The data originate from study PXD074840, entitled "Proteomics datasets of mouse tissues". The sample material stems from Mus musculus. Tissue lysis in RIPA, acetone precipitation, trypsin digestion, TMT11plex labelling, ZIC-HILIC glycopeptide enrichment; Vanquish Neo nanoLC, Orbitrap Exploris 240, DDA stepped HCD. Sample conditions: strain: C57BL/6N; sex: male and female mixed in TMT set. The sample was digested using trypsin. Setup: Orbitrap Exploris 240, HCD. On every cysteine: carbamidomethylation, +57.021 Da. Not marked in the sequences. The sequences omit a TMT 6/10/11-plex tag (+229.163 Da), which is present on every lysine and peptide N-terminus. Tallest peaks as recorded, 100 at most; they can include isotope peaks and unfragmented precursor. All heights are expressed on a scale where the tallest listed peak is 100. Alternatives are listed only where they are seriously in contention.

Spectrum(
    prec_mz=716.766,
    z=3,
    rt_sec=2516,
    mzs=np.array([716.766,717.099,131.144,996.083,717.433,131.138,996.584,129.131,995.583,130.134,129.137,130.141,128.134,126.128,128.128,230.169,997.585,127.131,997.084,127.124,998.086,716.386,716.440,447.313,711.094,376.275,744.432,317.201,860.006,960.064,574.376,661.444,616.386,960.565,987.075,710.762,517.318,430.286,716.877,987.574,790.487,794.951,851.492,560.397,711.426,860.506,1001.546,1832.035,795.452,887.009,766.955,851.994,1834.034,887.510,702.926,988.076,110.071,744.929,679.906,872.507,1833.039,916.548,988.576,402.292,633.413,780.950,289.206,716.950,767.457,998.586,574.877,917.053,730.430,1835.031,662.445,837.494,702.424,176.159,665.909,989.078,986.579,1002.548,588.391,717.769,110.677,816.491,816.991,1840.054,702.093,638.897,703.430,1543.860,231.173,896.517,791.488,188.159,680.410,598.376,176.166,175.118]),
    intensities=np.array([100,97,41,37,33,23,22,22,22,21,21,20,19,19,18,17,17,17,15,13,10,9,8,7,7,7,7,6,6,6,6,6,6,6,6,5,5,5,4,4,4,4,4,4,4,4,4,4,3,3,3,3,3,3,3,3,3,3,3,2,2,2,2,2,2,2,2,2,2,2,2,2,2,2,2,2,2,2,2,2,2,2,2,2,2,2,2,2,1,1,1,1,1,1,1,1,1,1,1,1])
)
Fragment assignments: 376.275 = y1+ | 447.313 = y2+ | 560.397 = y3+ | 661.444 = y4+ | 790.487 = y5+ | 574.376 = y6++ | 638.897 = y7++ | 702.926 = y8++ | 766.955 = y9++ | 816.491 = y10++ | 860.006 = y11++ | 916.548 = y12++ | 317.201 = b1+ | 430.286 = b2+ | 517.318 = b3+ | 616.386 = b4+ | 872.507 = b6+ | 1001.546 = b7+ | 679.906 = b8++ | 794.951 = b10++ | 851.492 = b11++ | 887.009 = b12++ | 598.376 = b4-H2O+ | 289.206 = a1+ | 402.292 = a2+ | 588.391 = a4+ | 710.762 = p-H2O+++ | 716.766 = p+++ | 230.169 = cleaved tag | 126.128 = tag reporter | 127.124 = tag reporter | 127.131 = tag reporter | 128.128 = tag reporter | 128.134 = tag reporter | 129.131 = tag reporter | 129.137 = tag reporter | 130.134 = tag reporter | 130.141 = tag reporter | 131.138 = tag reporter | 131.144 = tag reporter | 231.173 = cleaved tag isotope | 574.877 = y6++ isotope | 662.445 = y4+ isotope | 680.410 = b8++ isotope | 703.430 = y8++ isotope | 711.094 = p-H2O+++ isotope | 711.426 = p-H2O+++ 2nd isotope | 717.099 = p+++ isotope | 717.433 = p+++ 2nd isotope | 717.769 = p+++ 3rd isotope | 767.457 = y9++ isotope | 791.488 = y5+ isotope | 795.452 = b10++ isotope | 816.991 = y10++ isotope | 851.994 = b11++ isotope | 860.506 = y11++ isotope | 887.510 = b12++ isotope | 917.053 = y12++ isotope | 1002.548 = b7+ isotope
Ranked matches:
#1 SISVQQEKETIAK [99%]
Modifications: only the fixed ones
Bond coverage: 12 of 12
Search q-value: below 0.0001
Taxon: Mus musculus
Observed mass: 2147.276 Da
Stretches of unproven order: none